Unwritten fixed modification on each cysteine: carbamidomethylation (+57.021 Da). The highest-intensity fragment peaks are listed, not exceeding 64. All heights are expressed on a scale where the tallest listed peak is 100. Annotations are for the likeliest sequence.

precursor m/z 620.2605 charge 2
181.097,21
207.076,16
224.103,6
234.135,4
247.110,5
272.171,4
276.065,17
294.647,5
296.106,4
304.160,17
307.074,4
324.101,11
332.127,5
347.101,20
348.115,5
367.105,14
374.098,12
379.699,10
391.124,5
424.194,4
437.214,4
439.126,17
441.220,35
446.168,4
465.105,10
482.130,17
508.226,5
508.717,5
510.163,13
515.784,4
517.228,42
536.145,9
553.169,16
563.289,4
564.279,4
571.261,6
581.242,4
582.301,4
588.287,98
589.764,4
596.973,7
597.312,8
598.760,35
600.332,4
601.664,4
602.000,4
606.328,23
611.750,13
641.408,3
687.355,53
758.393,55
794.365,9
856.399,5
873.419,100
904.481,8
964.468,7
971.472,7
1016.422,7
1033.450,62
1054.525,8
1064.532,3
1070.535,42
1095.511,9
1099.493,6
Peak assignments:
304.160	y2 +ER
441.220	y3 +H
588.287	y4 +F
294.647	y4^2
687.355	y5 +V
758.393	y6 +A
379.699	y6^2
873.419	y7 +D
437.214	y7^2
1033.450	y8 +C
517.228	y8^2
207.076	b1 +(carb)-Y
367.105	b2 +C
482.130	b3 +D
553.169	b4 +A
424.194	y3-17
571.261	y4-17
856.399	y7-17
1016.422	y8-17
508.226	y8-18^2
508.717	y8-17^2
611.750	prec-17^2
276.065	int. CD
347.101	int. CDA
446.168	int. CDAV
Candidate sequences:
- (carb)-YCDAVFHER (confidence 99%)
PTMs: carbamylation on the N-terminus; Formula: C53H74N16O17S; Precursor error: -6.0 ppm; Cleavages seen: 7 of 8; From protein: Transcriptional repressor CTCF (CTCF, P49711); Location: 471-479; Observed mass: 1238.506 Da; Order not shown by the fragments: E8-R9

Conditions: Origin (species): Homo sapiens. The sample: strain: BT-474; material: cultured breast cancer cells; extract: full proteome, hydrophilic strong anion exchange fractionation; fraction: 18. Digest: trypsin. Fragmentation was done with HCD.